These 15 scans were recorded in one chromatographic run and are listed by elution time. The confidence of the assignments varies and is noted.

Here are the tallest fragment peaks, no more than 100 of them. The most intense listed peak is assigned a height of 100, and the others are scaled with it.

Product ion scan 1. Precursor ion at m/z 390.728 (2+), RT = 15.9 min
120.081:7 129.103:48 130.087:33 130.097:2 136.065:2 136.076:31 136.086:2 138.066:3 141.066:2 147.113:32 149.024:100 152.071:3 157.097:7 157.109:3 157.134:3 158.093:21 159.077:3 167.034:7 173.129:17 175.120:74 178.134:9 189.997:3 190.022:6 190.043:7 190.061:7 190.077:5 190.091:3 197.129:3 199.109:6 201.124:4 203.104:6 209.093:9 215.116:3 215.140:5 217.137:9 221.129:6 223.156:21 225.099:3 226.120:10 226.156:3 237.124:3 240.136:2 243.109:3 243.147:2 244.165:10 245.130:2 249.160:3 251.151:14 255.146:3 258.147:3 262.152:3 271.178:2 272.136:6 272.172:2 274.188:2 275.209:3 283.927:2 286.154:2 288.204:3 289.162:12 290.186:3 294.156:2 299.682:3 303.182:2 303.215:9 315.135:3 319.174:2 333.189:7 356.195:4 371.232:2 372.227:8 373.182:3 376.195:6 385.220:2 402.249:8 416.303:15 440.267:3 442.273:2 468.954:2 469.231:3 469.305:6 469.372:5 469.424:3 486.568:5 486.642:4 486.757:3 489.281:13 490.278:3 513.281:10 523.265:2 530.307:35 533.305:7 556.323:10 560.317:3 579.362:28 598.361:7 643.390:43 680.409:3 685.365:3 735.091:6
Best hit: no reliable match

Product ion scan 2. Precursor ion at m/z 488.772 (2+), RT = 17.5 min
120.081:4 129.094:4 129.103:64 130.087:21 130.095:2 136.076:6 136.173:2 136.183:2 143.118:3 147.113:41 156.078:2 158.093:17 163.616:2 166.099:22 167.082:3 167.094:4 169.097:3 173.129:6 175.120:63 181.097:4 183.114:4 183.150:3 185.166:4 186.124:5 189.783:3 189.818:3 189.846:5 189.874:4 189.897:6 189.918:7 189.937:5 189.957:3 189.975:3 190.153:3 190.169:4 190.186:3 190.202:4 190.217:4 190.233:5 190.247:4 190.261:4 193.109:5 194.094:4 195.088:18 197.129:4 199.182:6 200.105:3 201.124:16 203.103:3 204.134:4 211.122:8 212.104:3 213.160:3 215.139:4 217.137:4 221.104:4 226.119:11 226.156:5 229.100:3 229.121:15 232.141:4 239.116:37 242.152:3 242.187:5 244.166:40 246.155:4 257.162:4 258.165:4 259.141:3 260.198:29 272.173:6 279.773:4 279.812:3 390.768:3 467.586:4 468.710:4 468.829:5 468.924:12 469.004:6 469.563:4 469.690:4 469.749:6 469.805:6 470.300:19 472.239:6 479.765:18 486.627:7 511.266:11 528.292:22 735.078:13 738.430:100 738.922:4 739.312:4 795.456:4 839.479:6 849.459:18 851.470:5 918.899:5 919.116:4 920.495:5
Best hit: HTPLPQQR - 0.40 / none of these - 0.60
Interpreted peaks: 175.12 y1; 528.29 y4; 738.43 y6; 839.48 y7; 239.12 b2; 158.09 y1-NH3; 511.27 y4-NH3; 221.10 b2-H2O; 211.12 a2; 479.77 parent-H2O++

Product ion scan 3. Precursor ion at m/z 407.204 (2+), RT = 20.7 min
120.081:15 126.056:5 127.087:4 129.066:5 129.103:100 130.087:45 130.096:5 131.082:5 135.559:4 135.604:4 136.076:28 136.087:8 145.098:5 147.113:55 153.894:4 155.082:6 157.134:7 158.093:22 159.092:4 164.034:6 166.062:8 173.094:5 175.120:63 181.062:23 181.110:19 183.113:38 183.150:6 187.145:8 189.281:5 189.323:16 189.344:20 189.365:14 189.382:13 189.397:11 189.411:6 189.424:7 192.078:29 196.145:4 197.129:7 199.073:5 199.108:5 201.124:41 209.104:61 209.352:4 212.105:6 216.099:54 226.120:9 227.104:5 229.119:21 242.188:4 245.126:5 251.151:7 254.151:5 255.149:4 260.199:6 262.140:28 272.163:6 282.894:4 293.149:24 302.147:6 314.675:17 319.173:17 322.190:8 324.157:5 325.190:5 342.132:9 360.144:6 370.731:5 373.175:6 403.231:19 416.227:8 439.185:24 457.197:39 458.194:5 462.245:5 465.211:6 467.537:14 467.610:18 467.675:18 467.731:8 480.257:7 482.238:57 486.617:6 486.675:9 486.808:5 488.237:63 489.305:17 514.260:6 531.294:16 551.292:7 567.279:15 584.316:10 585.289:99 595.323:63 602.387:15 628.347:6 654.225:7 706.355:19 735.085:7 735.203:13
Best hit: LDPPEDK - 0.30 / none of these - 0.70
Interpreted peaks: 147.11 y1; 262.14 y2; 488.24 y4; 585.29 y5; 293.15 y5++; 229.12 b2; 129.10 y1-H2O; 130.09 y1-NH3; 373.18 y3-H2O; 567.28 y5-H2O; 201.12 a2; 324.16 int. PPE; 342.13 int. PED; 439.19 int. DPPE

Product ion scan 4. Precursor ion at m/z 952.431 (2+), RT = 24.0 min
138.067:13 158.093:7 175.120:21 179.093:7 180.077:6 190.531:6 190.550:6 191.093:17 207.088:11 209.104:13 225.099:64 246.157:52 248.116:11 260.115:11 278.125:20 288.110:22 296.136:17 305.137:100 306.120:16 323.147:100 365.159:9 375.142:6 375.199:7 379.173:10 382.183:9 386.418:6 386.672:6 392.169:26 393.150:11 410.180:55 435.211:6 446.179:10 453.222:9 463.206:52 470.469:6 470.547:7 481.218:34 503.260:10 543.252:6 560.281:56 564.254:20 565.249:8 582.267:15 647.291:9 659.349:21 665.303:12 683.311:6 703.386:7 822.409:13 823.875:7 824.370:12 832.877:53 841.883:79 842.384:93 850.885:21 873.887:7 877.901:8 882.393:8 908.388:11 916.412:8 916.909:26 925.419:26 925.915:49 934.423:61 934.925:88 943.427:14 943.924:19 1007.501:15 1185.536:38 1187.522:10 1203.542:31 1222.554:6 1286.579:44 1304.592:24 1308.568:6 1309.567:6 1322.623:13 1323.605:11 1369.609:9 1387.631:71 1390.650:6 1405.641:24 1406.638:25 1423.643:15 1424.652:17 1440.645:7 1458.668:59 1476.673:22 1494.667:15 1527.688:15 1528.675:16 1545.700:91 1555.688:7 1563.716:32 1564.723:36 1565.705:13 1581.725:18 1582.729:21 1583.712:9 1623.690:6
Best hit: no peptide assigned

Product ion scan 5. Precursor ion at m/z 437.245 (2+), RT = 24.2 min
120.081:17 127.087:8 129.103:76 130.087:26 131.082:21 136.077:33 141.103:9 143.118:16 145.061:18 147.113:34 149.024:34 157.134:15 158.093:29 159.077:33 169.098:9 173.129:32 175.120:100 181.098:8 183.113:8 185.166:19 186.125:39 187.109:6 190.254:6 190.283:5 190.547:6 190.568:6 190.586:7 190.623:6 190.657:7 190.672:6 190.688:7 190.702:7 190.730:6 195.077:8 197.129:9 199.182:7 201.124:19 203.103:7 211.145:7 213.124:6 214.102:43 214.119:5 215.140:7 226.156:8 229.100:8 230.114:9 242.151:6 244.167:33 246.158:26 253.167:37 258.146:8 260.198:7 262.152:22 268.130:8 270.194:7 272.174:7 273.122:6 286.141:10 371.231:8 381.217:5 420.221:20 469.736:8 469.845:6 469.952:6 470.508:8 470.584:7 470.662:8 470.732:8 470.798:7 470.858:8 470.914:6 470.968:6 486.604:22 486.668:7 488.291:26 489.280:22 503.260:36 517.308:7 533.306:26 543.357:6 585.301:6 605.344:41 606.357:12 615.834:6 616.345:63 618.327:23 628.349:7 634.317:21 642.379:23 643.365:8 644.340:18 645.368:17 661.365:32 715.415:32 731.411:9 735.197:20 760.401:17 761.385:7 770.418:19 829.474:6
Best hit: SAVLQEAR - 0.45 / none of these - 0.55
Interpreted peaks: 175.12 y1; 246.16 y2; 503.26 y4; 616.35 y5; 715.42 y6; 159.08 b2; 258.15 b3; 371.23 b4; 158.09 y1-NH3; 131.08 a2

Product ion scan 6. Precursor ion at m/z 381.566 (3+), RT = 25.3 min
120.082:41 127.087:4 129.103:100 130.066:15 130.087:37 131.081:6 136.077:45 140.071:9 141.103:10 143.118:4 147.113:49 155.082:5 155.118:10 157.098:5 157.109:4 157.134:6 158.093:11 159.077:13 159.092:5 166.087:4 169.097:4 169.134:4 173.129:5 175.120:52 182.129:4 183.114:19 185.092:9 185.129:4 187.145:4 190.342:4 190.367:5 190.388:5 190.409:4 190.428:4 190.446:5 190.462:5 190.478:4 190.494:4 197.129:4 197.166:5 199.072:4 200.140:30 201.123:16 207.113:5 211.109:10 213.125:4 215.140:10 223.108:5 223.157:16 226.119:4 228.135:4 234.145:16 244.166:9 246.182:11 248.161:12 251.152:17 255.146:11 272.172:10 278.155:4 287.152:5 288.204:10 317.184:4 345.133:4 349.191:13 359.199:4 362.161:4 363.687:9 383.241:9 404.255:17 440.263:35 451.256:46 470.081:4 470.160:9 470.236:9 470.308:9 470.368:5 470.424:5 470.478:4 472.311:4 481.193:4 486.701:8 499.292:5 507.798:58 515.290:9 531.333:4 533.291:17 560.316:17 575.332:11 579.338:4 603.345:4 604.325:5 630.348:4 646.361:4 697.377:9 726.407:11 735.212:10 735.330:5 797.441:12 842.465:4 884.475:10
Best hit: KLSAFRPAPR - 0.95
PTMs: none | Calculated monoisotopic mass: 1141.6720 Da | Bond coverage: 5 of 9 | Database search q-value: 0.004 | Species: Homo sapiens | Stretches of unproven order: S3-R6, P7-A8
Interpreted peaks: 175.12 y1; 272.17 y2; 440.26 y4; 451.26 y8++; 507.80 y9++; 157.11 y1-H2O; 158.09 y1-NH3; 255.15 y2-NH3; 579.34 y5-NH3; 726.41 y6-NH3; 797.44 y7-NH3; 884.48 y8-NH3; 120.08 F immonium

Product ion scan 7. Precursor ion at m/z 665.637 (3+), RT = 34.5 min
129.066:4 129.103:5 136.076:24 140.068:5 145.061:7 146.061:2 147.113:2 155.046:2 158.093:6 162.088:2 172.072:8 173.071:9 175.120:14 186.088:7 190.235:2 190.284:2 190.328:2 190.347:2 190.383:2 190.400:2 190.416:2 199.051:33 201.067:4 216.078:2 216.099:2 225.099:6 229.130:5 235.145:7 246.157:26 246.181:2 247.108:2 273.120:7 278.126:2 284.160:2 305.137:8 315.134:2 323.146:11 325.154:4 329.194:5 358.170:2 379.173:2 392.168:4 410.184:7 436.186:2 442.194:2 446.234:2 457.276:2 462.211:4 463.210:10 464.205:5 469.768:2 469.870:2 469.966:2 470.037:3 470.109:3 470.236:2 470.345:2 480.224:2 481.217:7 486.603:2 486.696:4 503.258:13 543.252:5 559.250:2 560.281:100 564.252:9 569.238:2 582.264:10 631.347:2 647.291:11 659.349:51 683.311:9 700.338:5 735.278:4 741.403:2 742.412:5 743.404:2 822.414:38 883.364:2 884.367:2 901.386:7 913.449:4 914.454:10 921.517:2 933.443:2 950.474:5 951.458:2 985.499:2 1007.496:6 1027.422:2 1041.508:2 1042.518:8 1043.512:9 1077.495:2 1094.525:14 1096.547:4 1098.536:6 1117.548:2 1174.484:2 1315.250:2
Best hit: not identified

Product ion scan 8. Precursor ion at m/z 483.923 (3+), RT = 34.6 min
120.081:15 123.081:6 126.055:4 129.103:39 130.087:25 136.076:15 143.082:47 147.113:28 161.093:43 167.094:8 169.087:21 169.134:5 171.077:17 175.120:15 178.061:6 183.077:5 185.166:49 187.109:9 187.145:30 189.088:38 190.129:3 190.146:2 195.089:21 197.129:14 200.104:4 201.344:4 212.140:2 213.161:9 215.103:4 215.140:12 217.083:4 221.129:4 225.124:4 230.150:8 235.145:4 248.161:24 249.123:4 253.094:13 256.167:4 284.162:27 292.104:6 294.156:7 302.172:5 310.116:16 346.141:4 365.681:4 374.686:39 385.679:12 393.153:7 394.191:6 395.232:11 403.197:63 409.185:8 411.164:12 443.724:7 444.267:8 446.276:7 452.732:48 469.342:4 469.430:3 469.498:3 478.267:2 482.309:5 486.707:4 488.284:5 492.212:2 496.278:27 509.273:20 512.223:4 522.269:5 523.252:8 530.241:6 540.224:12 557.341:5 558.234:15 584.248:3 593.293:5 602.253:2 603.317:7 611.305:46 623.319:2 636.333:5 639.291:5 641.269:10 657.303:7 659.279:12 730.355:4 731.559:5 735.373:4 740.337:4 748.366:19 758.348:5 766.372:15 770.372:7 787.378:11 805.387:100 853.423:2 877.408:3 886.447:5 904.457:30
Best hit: no reliable match

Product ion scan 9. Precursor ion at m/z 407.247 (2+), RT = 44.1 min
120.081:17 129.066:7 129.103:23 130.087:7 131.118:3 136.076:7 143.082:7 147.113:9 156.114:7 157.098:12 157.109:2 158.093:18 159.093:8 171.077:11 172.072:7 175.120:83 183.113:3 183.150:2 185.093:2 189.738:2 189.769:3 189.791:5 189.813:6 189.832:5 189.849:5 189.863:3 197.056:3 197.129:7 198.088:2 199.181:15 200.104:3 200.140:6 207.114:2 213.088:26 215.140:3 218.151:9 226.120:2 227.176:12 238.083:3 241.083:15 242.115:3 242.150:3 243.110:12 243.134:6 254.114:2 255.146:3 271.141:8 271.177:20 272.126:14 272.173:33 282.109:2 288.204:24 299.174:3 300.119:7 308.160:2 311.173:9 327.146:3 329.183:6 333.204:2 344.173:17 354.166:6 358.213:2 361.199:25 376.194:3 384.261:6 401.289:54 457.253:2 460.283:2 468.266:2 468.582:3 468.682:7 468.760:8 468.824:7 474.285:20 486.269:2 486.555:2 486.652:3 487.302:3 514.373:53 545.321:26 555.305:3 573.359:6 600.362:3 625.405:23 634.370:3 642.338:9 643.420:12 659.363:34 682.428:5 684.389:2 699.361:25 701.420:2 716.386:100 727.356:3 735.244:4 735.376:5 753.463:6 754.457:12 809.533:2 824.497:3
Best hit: unidentified

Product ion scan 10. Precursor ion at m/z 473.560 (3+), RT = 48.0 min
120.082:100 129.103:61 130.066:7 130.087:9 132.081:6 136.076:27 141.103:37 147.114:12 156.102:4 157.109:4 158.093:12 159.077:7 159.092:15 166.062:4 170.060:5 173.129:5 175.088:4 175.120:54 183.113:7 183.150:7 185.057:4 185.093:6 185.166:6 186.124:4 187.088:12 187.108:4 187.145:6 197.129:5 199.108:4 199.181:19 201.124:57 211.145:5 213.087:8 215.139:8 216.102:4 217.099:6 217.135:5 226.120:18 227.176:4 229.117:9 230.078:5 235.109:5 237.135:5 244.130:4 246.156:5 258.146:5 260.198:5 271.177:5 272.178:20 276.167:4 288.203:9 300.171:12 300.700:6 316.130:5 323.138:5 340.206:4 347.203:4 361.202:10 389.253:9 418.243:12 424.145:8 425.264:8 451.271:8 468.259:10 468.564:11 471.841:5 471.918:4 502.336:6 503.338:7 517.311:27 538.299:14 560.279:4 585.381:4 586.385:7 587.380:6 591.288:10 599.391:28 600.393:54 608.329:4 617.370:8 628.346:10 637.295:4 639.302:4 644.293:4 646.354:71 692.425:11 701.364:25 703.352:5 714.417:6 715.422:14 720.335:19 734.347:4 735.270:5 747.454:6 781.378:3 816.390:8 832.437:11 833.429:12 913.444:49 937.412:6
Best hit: FDDKPDYSYLR - 0.99
PTMs: none | Calculated monoisotopic mass: 1417.6514 Da | Bond coverage: 7 of 10 | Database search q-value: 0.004 | Stretches of unproven order: F1-K4
Interpreted peaks: 175.12 y1; 288.20 y2; 451.27 y3; 538.30 y4; 701.36 y5; 816.39 y6; 913.44 y7; 157.11 y1-H2O; 158.09 y1-NH3; 271.18 y2-NH3; 235.11 a2; 120.08 F immonium; 136.08 Y immonium
Probably co-isolated: LWEVATAR, charge 2, m/z 473.26; its peaks: 246.16 y2; 300.17 b2; 347.20 y3; 418.24 y4; 517.31 y5; 646.35 y6; 832.44 y7

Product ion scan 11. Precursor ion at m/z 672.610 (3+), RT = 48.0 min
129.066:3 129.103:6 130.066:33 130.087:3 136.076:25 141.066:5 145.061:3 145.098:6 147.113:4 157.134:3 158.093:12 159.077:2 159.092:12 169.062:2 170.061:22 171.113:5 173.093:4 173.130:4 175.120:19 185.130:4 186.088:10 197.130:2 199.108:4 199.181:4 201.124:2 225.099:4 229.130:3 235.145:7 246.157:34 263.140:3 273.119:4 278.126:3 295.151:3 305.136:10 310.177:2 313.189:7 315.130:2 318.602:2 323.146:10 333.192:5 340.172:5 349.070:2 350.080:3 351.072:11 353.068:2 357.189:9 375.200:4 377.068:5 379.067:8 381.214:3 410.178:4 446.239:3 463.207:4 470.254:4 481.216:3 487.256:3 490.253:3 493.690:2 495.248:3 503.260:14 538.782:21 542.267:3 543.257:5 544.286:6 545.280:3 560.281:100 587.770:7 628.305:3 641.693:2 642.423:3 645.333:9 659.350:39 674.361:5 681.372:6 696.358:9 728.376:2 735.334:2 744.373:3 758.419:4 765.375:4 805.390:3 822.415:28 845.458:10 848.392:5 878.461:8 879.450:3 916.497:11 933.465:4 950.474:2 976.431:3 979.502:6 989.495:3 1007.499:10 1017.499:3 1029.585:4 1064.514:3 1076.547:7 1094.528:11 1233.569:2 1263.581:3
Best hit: no confident match

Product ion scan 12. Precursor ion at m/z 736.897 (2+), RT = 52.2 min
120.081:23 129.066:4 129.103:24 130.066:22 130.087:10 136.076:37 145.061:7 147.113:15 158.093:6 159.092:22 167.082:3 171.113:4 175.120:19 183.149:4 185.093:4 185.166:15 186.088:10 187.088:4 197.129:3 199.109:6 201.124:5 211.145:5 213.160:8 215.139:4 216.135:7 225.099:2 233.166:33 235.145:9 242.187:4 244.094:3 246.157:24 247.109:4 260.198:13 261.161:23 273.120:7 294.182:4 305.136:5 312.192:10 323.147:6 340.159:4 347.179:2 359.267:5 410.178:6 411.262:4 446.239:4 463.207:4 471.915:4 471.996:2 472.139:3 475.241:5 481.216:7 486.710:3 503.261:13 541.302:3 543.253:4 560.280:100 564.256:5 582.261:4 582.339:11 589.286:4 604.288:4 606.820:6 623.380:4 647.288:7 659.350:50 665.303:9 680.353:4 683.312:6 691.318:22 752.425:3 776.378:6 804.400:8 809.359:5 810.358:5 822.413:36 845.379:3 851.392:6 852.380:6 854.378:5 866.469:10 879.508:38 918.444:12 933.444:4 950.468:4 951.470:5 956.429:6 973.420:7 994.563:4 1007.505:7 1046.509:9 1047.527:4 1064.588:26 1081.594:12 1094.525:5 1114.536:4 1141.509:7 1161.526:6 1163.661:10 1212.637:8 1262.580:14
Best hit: LFMSKNETYVLK - 0.99
PTMs: none | Calculated monoisotopic mass: 1471.7745 Da | Bond coverage: 11 of 11 | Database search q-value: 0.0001 | Species: Homo sapiens | Stretches of unproven order: none
Interpreted peaks: 147.11 y1; 260.20 y2; 359.27 y3; 623.38 y5; 752.43 y6; 866.47 y7; 994.56 y8; 1081.59 y9; 541.30 y9++; 1212.64 y10; 606.82 y10++; 680.35 y11++; 261.16 b2; 951.47 b8; 1114.54 b9; 129.10 y1-H2O; 130.09 y1-NH3; 242.19 y2-H2O; 933.44 b8-H2O; 233.17 a2; 347.18 int. MSK; 120.08 F immonium; 136.08 Y immonium
Probably co-isolated: LVTDQNISENWR, charge 2, m/z 737.87; its peaks: 175.12 y1; 213.16 b2; 475.24 y3; 604.29 y4; 691.32 y5; 804.40 y6; 918.44 y7; 1046.51 y8; 1262.58 y10

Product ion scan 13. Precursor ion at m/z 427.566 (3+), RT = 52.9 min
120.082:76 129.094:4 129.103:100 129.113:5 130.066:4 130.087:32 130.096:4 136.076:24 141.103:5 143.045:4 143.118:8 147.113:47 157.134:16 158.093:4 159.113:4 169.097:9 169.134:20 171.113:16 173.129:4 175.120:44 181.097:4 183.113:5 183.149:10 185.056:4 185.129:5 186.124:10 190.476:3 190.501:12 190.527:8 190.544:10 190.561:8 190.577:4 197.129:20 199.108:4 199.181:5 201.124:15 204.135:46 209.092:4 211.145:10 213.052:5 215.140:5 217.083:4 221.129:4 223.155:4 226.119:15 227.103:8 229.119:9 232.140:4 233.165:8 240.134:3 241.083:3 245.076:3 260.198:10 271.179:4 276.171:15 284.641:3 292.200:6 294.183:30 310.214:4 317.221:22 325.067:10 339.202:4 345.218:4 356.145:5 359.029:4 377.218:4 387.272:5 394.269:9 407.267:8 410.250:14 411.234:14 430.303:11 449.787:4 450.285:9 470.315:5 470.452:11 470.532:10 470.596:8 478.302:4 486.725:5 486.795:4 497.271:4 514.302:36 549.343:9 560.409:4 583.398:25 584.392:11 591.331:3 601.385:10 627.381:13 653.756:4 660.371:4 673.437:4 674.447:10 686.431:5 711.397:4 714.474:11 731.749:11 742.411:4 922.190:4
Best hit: FKTPEEAALFK - 0.75 / none of these - 0.25
Interpreted peaks: 147.11 y1; 294.18 y2; 407.27 y3; 204.14 y3++; 478.30 y4; 549.34 y5; 276.17 b2; 377.22 b3; 129.10 y1-H2O; 130.09 y1-NH3; 660.37 y6-H2O; 356.15 int. PEE; 120.08 F immonium

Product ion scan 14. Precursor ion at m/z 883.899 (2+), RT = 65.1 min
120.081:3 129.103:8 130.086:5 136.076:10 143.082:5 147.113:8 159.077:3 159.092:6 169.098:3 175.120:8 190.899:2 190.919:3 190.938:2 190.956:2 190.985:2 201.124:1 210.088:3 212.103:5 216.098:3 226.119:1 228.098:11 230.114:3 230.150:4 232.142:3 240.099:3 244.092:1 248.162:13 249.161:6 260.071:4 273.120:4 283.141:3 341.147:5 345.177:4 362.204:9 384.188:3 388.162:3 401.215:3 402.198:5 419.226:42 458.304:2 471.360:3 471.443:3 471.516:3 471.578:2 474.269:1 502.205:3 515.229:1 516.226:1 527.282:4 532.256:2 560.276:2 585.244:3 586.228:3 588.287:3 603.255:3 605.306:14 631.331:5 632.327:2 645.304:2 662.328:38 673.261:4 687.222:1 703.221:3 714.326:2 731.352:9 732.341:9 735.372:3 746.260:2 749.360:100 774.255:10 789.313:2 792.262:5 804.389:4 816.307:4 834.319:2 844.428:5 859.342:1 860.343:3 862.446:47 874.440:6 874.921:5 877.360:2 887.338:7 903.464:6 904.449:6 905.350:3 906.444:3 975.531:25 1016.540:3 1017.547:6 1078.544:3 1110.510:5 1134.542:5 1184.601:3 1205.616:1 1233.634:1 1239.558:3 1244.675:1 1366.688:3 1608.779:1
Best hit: unknown

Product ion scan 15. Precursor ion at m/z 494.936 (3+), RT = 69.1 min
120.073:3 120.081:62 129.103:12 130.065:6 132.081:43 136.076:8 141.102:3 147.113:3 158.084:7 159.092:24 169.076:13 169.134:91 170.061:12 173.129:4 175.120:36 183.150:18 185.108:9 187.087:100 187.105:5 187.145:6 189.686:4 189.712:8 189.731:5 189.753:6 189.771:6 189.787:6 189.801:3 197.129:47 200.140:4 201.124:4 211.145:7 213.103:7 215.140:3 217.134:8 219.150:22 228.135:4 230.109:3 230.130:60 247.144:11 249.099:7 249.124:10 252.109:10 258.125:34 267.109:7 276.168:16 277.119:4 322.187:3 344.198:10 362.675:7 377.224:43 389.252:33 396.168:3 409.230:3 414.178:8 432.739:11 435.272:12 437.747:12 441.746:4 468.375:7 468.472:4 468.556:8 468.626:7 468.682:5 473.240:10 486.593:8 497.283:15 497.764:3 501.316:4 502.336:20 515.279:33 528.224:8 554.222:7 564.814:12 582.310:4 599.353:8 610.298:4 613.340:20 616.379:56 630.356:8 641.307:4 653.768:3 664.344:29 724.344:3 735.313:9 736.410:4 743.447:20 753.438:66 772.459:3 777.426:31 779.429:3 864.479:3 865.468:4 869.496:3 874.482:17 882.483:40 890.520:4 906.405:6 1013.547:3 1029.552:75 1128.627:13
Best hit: unassigned

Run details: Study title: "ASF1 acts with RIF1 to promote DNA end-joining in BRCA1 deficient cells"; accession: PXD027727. Species sampled: Homo sapiens. Experimental condition: strain: HEK293T; material: cells; genotype: SFB tag knock-in at endogenous RIF1 N-terminus; treatment: bait: SFB-RIF1; extract: chromatin fraction, tandem affinity purification. Digestion of the proteins employed trypsin. Acquisition details: instrument Q Exactive HF, fragmentation HCD.